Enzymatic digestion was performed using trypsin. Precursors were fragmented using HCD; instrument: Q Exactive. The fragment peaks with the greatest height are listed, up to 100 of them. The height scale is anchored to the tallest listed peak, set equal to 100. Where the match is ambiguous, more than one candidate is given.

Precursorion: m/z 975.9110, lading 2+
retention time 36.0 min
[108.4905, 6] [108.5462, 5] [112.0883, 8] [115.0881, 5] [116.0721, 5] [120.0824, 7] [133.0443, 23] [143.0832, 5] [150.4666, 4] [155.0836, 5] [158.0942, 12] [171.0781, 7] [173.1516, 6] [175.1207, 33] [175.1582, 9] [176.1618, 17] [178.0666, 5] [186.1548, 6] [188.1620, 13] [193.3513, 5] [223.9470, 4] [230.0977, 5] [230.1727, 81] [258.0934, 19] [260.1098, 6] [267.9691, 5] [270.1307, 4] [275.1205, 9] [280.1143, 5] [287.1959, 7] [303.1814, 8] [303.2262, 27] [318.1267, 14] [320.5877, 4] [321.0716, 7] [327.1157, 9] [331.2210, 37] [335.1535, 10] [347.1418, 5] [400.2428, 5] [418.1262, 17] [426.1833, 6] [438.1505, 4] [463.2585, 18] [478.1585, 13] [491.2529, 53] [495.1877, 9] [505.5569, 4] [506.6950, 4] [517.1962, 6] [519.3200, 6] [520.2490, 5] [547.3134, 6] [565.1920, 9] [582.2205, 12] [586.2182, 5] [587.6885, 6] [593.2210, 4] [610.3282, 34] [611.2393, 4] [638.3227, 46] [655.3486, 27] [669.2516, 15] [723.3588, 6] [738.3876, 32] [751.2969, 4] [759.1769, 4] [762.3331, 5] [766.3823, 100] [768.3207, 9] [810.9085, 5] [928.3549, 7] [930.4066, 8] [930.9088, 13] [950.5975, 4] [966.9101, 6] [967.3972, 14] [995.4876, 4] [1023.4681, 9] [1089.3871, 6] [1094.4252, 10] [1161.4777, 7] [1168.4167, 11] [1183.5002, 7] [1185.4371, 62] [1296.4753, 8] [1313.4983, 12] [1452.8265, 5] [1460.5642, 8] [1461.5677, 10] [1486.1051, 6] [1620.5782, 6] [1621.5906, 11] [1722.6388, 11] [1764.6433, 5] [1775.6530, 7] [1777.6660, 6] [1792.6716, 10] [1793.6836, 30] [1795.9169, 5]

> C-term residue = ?
Arginine (R)

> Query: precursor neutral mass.
The calculation (m/z − 1.00728) × 2 returns 1949.807 Da.

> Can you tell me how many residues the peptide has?
13 residues.

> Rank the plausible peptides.
[TMT6plex]-TC[Carbamidomethyl]FQPC[Carbamidomethyl]C[Carbamidomethyl]VSSC[Carbamidomethyl]C[Carbamidomethyl]R (confidence 0.99)

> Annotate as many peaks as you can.
766.3823 is b(4)+, 230.1727 is tag ion, 1185.4371 is y(9)+, 491.2529 is b(2)+, 638.3227 is b(3)+, 331.2210 is b(1)+, 610.3282 is a(3)+, 175.1207 is y(1)+, 738.3876 is a(4)+, 303.2262 is a(1)+, 133.0443 is imm. C(cam), 258.0934 is PC[Carbamidomethyl] internal, 463.2585 is a(2)+, 418.1262 is PC[Carbamidomethyl]C[Carbamidomethyl] internal, 669.2516 is y(5)+, 318.1267 is y(2)-NH3+, 967.3972 is precursor-NH3++, 478.1585 is y(3)-NH3+, 158.0942 is y(1)-NH3+, 582.2205 is y(4)+, 1313.4983 is y(10)+, 1168.4167 is y(9)-NH3+, 335.1535 is y(2)+, 1461.5677 is y(11)+ iso1, 495.1877 is y(3)+, 1023.4681 is b(6)+, 565.1920 is y(4)-NH3+, 768.3207 is y(6)+, 112.0883 is imm. R-NH3, 1460.5642 is y(11)+, 1296.4753 is y(10)-NH3+, 1183.5002 is b(7)+, 928.3549 is y(7)+, 321.0716 is C[Carbamidomethyl]C[Carbamidomethyl] internal, 120.0824 is imm. F, 260.1098 is C[Carbamidomethyl]V internal, 966.9101 is precursor-H2O++, 517.1962 is PC[Carbamidomethyl]C[Carbamidomethyl]V internal, 230.0977 is PC[Carbamidomethyl]-CO internal, 347.1418 is C[Carbamidomethyl]VS internal, 751.2969 is y(6)-NH3+, 593.2210 is y(9)++

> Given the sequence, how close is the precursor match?
The calculated m/z comes out at 975.9012, for an error of +10.1 ppm.

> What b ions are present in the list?
b1, b2, b3, b4, b6 and b7.